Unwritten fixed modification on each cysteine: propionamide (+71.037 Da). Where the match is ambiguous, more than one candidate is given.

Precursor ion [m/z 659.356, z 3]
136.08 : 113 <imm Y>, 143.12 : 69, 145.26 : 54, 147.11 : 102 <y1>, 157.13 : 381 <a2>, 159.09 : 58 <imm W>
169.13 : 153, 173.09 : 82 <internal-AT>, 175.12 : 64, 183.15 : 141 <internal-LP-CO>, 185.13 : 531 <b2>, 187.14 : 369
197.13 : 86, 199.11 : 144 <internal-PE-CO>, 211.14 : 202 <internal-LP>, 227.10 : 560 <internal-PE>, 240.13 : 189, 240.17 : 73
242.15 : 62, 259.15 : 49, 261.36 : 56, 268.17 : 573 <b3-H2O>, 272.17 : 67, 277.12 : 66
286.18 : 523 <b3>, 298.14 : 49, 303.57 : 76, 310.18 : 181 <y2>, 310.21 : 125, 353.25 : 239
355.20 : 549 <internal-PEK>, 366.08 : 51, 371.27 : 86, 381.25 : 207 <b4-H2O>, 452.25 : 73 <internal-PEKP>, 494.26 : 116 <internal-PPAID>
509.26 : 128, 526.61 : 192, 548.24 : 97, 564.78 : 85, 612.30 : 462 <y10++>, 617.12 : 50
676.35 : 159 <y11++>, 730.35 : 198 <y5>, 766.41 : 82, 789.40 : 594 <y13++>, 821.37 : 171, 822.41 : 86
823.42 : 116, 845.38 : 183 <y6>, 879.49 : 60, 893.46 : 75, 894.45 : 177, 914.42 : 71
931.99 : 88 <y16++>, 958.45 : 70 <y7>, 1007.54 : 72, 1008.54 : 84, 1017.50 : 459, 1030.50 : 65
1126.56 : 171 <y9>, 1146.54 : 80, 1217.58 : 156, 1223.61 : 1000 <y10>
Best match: LATLPEKPPAIDWAYYK
How sure: 0.99
Lower-ranked matches: none in contention
Matched intensity: 64% | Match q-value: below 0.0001

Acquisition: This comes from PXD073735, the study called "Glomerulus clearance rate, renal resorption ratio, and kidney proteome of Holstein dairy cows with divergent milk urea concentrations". Source species: Bos taurus. Sample details: strain: German Holstein; material: kidney cortex and medulla; medium: total mixed ration, 15% crude protein. The peptides come from proteins digested with trypsin. Data were collected on Q Exactive HF.